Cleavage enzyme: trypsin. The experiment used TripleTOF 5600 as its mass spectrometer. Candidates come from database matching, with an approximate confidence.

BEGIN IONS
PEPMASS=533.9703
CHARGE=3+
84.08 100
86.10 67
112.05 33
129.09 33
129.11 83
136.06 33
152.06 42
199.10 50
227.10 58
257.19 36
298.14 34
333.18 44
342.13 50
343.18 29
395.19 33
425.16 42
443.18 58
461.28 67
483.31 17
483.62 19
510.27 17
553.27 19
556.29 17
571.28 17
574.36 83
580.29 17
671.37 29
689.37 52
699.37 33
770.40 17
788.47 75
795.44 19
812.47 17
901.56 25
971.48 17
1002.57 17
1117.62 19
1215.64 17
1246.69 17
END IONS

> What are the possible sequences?
KKPEDTIVDIKGEK (near certain, 99%)

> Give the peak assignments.
86.10 = immonium L/I; 257.19 = b2; 333.18 = y3; 342.13 = internal-PED; 461.28 = y4; 574.36 = y5; 671.37 = y6-H2O; 689.37 = y6; 699.37 = b6; 795.44 = b7-NH3; 1002.57 = y9; 1117.62 = y10